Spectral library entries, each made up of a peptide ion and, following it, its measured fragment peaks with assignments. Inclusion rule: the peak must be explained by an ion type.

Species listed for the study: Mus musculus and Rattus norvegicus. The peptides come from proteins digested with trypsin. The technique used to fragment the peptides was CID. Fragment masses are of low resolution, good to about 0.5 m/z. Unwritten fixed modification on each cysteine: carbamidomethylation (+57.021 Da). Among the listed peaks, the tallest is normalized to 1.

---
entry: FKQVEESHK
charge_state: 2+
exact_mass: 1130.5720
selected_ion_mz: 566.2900
productMz: [259.16, 266.09, 276.11, 284.18, 371.18, 386.30, 404.25, 482.20, 492.86, 500.27, 503.31, 611.26, 629.37, 632.41, 710.40, 728.40, 729.40, 761.40, 820.41, 848.53, 856.46, 857.54, 968.53, 985.57, 986.49]
relInt: [0.07, 0.07, 0.36, 0.06, 0.14, 0.06, 0.42, 0.09, 0.33, 0.19, 0.14, 0.13, 0.37, 0.17, 0.28, 0.71, 0.04, 0.11, 0.12, 0.07, 1.00, 0.06, 0.08, 0.13, 0.04]
ion: ["b2-NH3", "y2-H2O", "b2", "y2", "y3", "b3-H2O", "b3", "y4-H2O", "y8²⁺", "y4", "b4", "y5-H2O", "y5", "b5", "y6-H2O", "y6", "y6 isotope", "b6", "a7", "b7", "y7", "y7 isotope", "b8-NH3", "b8", "b8 isotope"]
ID confidence: firm, 99%

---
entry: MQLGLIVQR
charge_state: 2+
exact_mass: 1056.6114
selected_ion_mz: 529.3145
productMz: [175.03, 232.08, 243.01, 260.04, 345.22, 373.17, 402.24, 412.24, 430.21, 498.32, 499.51, 543.27, 544.41, 628.41, 639.35, 656.36, 685.45, 798.52, 799.46, 926.60]
relInt: [0.03, 0.05, 0.07, 0.34, 0.06, 0.18, 0.39, 0.03, 0.07, 0.08, 0.03, 0.12, 0.04, 0.14, 0.04, 0.17, 0.73, 1.00, 0.03, 0.04]
ion: ["y1", "a2", "b2-NH3", "b2", "a3", "b3", "y3", "b4-H2O", "b4", "y4-NH3", "y4-NH3 isotope", "b5", "b5 isotope", "y5", "b6-NH3", "b6", "y6", "y7", "y7 isotope", "y8"]
ID confidence: firm, 99%

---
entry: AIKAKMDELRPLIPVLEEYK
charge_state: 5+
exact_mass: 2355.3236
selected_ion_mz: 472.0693
productMz: [310.09, 341.25, 421.19, 422.25, 439.26, 440.17, 494.18, 526.56, 550.24, 559.59, 568.23, 569.27, 681.33, 682.31, 684.05, 740.65, 838.75]
relInt: [0.05, 0.11, 0.07, 0.01, 0.15, 0.03, 0.65, 0.88, 0.14, 0.26, 0.39, 0.11, 0.20, 0.09, 0.22, 1.00, 0.15]
ion: ["y2", "y5²⁺", "y3-H2O", "y3-H2O isotope", "y3", "y3 isotope", "b13³⁺", "b14³⁺", "y4-H2O", "b15³⁺", "y4", "y4 isotope", "y5", "y5 isotope", "b12²⁺", "b13²⁺", "b15²⁺"]
ID confidence: firm, 99%